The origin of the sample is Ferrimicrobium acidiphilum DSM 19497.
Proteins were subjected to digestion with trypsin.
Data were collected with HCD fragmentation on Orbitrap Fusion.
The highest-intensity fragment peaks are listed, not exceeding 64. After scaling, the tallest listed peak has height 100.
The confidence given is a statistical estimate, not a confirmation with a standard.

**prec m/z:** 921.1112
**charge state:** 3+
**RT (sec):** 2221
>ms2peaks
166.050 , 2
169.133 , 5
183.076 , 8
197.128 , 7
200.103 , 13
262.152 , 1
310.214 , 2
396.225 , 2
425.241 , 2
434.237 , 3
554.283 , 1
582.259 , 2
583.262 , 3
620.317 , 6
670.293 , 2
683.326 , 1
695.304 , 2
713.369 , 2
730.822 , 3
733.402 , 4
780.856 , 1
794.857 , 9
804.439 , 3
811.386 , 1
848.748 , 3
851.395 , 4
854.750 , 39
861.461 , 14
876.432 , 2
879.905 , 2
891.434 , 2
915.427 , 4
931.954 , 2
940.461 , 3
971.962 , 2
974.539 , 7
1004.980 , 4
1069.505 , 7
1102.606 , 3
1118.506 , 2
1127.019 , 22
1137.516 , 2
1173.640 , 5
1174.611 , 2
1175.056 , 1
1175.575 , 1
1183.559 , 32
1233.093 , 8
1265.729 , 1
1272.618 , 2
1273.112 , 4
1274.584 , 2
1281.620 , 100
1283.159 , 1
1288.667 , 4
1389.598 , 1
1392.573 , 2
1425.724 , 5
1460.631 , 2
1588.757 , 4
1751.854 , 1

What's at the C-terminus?
The residue is arginine (R).

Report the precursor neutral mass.
Result 2760.312 Da; calc: (m/z − 1.00728) × 3.

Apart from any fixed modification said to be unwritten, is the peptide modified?
Modifications to report: none.

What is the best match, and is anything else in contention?
AQPVIDEEQYYHDAQLGALWTASR
Confidence in the match: secure

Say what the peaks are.
1281.620: y22²⁺ | 854.750: y22³⁺ | 1183.559: y20²⁺ | 1127.019: y19²⁺ | 861.461: y8 | 200.103: b2 | 794.857: b13²⁺ | 183.076: b2-NH3 | 1233.093: y21²⁺ | 1069.505: y18²⁺ | 197.128: internal PV | 974.539: y9 | 620.317: y5 | 169.133: internal PV-CO | 1425.724: y13 | 1173.640: y11 | 1273.112: y22-NH3²⁺ | 1288.667: y12 | 733.402: y6 | 1004.980: y17²⁺ | 804.439: y7 | 1102.606: y10 | 434.237: y4 | 940.461: y16²⁺ | 713.369: y13²⁺ | 1272.618: y22-H2O²⁺ | 876.432: y15²⁺ | 310.214: internal PVI | 425.241: internal PVID | 1118.506: y19-NH3²⁺ | 396.225: b4 | 931.954: y16-NH3²⁺ | 1751.854: y15 | 1175.056: y20-NH3²⁺ | 554.283: internal PVIDE | 683.326: internal PVIDEE | 262.152: y2